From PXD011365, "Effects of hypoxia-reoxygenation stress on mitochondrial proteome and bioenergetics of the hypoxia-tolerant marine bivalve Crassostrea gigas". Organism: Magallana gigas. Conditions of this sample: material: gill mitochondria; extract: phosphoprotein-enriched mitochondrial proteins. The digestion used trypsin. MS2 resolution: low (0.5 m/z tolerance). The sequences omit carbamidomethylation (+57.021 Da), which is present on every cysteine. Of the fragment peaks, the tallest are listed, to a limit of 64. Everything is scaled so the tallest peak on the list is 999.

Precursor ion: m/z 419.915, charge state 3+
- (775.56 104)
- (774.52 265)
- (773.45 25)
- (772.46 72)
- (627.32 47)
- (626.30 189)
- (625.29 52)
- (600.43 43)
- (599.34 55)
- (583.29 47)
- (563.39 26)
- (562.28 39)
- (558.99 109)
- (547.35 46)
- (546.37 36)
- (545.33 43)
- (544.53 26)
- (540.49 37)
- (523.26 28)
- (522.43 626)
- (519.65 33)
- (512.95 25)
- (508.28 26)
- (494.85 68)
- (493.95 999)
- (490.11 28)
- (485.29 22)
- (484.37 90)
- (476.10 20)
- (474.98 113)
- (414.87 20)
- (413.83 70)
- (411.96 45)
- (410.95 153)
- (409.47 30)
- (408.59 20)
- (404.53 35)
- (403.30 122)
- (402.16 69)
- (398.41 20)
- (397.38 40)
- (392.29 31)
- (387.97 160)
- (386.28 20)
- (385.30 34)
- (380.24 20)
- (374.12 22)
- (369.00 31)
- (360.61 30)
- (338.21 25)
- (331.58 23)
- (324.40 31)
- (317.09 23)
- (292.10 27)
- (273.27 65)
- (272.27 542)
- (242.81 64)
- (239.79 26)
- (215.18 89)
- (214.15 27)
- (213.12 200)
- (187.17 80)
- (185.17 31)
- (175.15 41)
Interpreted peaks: 175.15 -> y1+ +R, 272.27 -> y2+ +P, 484.37 -> y4+ +PD, 522.43 -> y9++, 215.18 -> b2+ +TL, 774.52 -> b7+, 387.97 -> b7++, 493.95 -> b9++ +PD, 187.17 -> a2+, 485.29 -> y4+ 13C, 775.56 -> b7+ 13C
Likeliest peptide: TLVHPLLPDPR
Certainty: high, 90%
Alternatives: TIVHPLLPDPR - very low, 10%
PTMs: none; Formula: C58H96N16O15; Theoretical neutral mass: 1256.7241 Da; Bond coverage: 4 of 10; Observed mass: 1256.723 Da